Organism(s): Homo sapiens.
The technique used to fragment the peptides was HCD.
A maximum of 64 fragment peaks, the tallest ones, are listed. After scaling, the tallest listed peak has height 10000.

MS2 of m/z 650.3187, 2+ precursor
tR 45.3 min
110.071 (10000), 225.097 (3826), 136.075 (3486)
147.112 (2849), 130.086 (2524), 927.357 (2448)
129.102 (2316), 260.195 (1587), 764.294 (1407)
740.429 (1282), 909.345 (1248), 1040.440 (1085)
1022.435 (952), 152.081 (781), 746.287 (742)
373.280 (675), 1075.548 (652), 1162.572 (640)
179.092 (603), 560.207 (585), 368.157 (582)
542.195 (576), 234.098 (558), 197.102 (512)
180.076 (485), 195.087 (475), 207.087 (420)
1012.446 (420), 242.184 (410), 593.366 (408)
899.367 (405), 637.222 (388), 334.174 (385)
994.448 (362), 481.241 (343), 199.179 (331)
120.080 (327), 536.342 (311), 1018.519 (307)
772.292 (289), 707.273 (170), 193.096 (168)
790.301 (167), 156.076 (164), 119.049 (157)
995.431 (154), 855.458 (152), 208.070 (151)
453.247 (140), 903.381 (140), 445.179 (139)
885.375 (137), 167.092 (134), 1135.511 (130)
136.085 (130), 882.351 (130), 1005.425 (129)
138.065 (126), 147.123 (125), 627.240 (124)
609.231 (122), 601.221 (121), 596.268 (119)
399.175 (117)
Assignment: HSGYDFGYLIK, 99%
Calculated mass: 1298.6295 Da | Error: -5.1 ppm | Bonds covered: 10 of 10 | Protein match: CCR4-NOT transcription complex subunit 7 (CNOT7, Q9UIV1) | Order taken from the database: none
Ion assignments:
110.071 (10000) (imm H), 225.097 (3826) (b2), 136.075 (3486) (imm Y)
147.112 (2849) (y1), 130.086 (2524) (y1-NH3), 927.357 (2448) (b8)
129.102 (2316) (y1-H2O), 260.195 (1587) (y2), 764.294 (1407) (b7)
740.429 (1282) (y6), 909.345 (1248) (b8-H2O), 1040.440 (1085) (b9)
1022.435 (952) (b9-H2O), 152.081 (781) (none), 746.287 (742) (b7-H2O)
373.280 (675) (y3), 1075.548 (652) (y9), 1162.572 (640) (y10)
179.092 (603) (none), 560.207 (585) (b5), 368.157 (582) (internal FGY)
542.195 (576) (b5-H2O), 234.098 (558) (none), 197.102 (512) (a2)
180.076 (485) (none), 195.087 (475) (none), 207.087 (420) (b2-H2O)
1012.446 (420) (a9), 242.184 (410) (y2-H2O), 593.366 (408) (y5)
899.367 (405) (a8), 637.222 (388) (none), 334.174 (385) (internal GYL)
994.448 (362) (none), 481.241 (343) (internal FGYL), 199.179 (331) (none)
120.080 (327) (imm F), 536.342 (311) (y4), 1018.519 (307) (y8)
772.292 (289) (none), 707.273 (170) (b6), 193.096 (168) (none)
790.301 (167) (none), 156.076 (164) (none), 119.049 (157) (none)
995.431 (154) (none), 855.458 (152) (y7), 208.070 (151) (none)
453.247 (140) (none), 903.381 (140) (none), 445.179 (139) (b4)
885.375 (137) (none), 167.092 (134) (none), 1135.511 (130) (b10-H2O)
136.085 (130) (none), 882.351 (130) (none), 1005.425 (129) (none)
138.065 (126) (none), 147.123 (125) (none), 627.240 (124) (none)
609.231 (122) (none), 601.221 (121) (none), 596.268 (119) (none)
399.175 (117) (none)